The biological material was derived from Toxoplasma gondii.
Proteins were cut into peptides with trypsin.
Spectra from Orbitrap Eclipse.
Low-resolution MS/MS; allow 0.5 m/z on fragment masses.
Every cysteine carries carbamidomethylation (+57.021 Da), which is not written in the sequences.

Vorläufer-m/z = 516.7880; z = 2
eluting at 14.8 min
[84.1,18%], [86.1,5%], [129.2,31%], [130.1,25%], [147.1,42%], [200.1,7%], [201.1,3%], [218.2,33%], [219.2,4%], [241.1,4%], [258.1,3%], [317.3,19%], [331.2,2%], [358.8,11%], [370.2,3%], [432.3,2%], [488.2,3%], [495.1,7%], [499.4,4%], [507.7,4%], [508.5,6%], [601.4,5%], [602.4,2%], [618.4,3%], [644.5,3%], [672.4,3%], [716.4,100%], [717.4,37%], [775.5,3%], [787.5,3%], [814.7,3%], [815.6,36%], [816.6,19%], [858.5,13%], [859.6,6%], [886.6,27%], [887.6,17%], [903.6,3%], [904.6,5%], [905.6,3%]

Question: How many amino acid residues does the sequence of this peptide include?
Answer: Length: 9 residues.

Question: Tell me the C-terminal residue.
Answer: That is lysine (K).

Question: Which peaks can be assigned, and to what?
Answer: 147.1 is y1; 218.2 is y2; 317.3 is y3; 432.3 is y4; 775.5 is y7; 258.1 is b2; 488.2 is b4; 601.4 is b5; 716.4 is b6; 358.8 is b6++; 815.6 is b7; 886.6 is b8; 129.2 is y1-H2O; 200.1 is y2-H2O; 241.1 is b2-NH3; 370.2 is b3-NH3; 787.5 is a7; 858.5 is a8; 86.1 is L/I immonium; 602.4 is b5 isotope; 717.4 is b6 isotope; 816.6 is b7 isotope; 887.6 is b8 isotope

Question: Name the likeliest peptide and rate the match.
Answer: TRETLDVAK [almost certain]

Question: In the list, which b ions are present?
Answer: b2, b4, b5, b6, b7 and b8.

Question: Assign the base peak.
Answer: Peak m/z 716.4 -> b6: the first 6 residues (TRETLD), charge 1+.

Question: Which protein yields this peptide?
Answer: Uncharacterized protein (TGME49_250820, A0A125YIE5), residues 1119 to 1127.

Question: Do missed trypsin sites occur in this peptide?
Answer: Total missed: 1 (after R2).